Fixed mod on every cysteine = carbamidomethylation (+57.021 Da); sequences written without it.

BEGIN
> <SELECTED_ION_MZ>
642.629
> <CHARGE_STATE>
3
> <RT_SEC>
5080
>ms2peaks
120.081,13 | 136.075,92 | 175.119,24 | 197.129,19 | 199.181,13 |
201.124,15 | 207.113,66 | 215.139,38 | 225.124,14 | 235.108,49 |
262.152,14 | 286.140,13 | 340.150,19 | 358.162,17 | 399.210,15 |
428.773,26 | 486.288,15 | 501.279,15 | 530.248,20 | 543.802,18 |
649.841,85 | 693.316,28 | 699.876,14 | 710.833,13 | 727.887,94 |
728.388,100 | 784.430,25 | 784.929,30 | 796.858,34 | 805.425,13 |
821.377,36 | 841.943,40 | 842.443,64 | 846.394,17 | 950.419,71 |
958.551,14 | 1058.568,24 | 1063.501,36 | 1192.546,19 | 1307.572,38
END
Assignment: YAVGDLDEIEQYMHSR [0.99]
PTMs: none
Elemental formula: C83H124N22O29S
Share of listed intensity explained: 47%
Residues the ladder does not order: Y1-A2, G4-D5
Peak annotations: 136.075 is immonium Y; 175.119 is y1; 207.113 is a2; 235.108 is b2; 262.152 is y2; 286.140 is internal-GDL; 340.150 is internal-LDE-H2O; 358.162 is internal-LDE; 399.210 is y3; 530.248 is y4; 693.316 is y5; 710.833 is y11++; 796.858 is y13++; 821.377 is y6; 846.394 is y14++; 950.419 is y7; 1063.501 is y8; 1192.546 is y9; 1307.572 is y10

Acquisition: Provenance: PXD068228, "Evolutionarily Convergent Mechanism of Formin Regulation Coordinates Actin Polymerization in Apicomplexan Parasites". The sample material stems from Toxoplasma gondii ME49. Enzymatic digestion was performed using trypsin. The instrument was Orbitrap Eclipse.